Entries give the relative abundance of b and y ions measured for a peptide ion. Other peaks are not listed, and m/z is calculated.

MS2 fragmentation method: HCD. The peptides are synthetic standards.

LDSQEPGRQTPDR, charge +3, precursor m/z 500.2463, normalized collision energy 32
175.119 160 y1
229.118 150 b2
387.199 40 y3
415.217 20 y7++
463.744 480 y8++
488.246 20 y4
528.265 180 y9++
592.294 110 y10++
616.305 30 y5
635.810 999 y11++
693.324 779 y12++

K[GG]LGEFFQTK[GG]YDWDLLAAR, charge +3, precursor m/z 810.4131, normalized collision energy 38
175.119 330 y1
246.156 150 y2
317.193 320 y3
356.229 170 b2
413.251 130 b3
430.277 290 y4
542.293 130 b4
543.361 999 y5
654.341 30 b9++
658.388 490 y6
689.362 220 b5
733.375 20 y11++
797.405 10 y12++
836.430 130 b6
844.468 929 y7
959.495 769 y8
964.489 70 b7
1065.536 50 b8
1122.558 899 y9
1307.674 20 b9
1364.696 170 y10
1465.743 190 y11
1593.802 40 y12
1740.870 10 y13

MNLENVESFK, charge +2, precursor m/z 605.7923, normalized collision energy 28
147.113 80 y1
246.091 999 b2
294.181 80 y2
359.175 190 b3
381.213 240 y3
483.251 70 y8++
488.217 40 b4
510.256 260 y4
602.260 20 b5
609.324 150 y5
701.329 20 b6
723.367 599 y6
852.410 699 y7
965.494 799 y8
1079.537 350 y9

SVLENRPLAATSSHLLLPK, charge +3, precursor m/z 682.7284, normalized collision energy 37
147.113 200 y1
187.108 619 b2
244.166 999 y2
300.192 80 b3
350.193 20 b6++
357.250 170 y3
360.742 40 y6++
404.258 30 y7++
447.774 20 y8++
470.334 100 y4
490.780 20 b9++
498.298 10 y9++
533.816 20 y10++
576.822 20 b11++
583.418 80 y5
699.378 70 b6
720.477 50 y6
732.384 180 b14++
788.926 140 b15++
807.509 40 y7
809.475 140 y15++
845.468 60 b16++
873.997 70 y16++
909.515 40 b8
930.539 180 y17++
980.552 80 b9
995.588 60 y9
1051.589 70 b10
1066.625 30 y10
1137.663 20 y11
1152.637 30 b11
1239.669 40 b12
1326.701 130 b13
1347.799 30 y13

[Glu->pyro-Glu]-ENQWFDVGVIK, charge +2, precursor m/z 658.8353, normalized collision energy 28
147.113 150 y1
226.082 210 b2
260.197 280 y2
354.141 809 b3
359.265 40 y3
416.287 350 y4
515.355 210 y5
540.220 440 b4
546.298 20 y9++
630.382 679 y6
687.289 100 b5
777.451 999 y7
802.315 60 b6
901.384 30 b7
958.405 40 b8
963.530 769 y8
1091.588 10 y9

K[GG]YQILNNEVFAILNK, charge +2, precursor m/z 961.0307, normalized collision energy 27
147.113 80 y1
261.156 420 y2
374.240 809 y3
406.208 430 b2
487.324 320 y4
534.267 659 b3
558.361 310 y5
559.285 30 b8++
608.820 60 b9++
647.351 649 b4
682.354 70 b10++
705.429 450 y6
717.872 130 b11++
758.430 40 y13++
760.435 529 b5
774.414 70 b12++
804.498 150 y7
830.956 30 b13++
839.962 40 y14++
874.478 140 b6
933.540 140 y8
988.521 50 b7
1047.583 280 y9
1117.564 100 b8
1161.626 769 y10
1216.632 190 b9
1274.710 999 y11
1363.700 120 b10
1387.794 559 y12
1434.738 190 b11
1515.853 490 y13
1547.822 300 b12
1660.906 100 b13
1678.916 90 y14

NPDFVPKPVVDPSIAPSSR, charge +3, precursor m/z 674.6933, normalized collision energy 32
175.119 30 y1
212.103 180 b2
223.622 70 y4++
327.130 60 b3
407.725 300 y8++
446.236 450 y4
465.238 20 y9++
474.198 170 b4
517.273 519 y5
573.267 120 b5
604.819 20 b11++
612.833 180 y12++
630.357 250 y6
676.880 50 y13++
717.389 280 y7
725.407 190 y14++
774.941 60 y15++
814.442 999 y8
848.475 40 y16++
905.989 40 y17++
929.469 200 y9
1028.537 100 y10
1127.605 30 y11
1208.631 50 b11
1224.658 200 y12

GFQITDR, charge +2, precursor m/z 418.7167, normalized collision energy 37
175.119 999 y1
205.097 230 b2
290.146 180 y2
333.156 50 b3
391.194 819 y3
504.278 759 y4
632.336 470 y5

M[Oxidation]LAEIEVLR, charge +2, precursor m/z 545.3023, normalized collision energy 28
175.119 110 y1
261.127 320 b2
288.203 40 y2
332.164 220 b3
387.271 80 y3
461.206 80 b4
516.314 210 y4
629.398 220 y5
703.333 20 b6
758.441 450 y6
829.478 999 y7
942.562 100 y8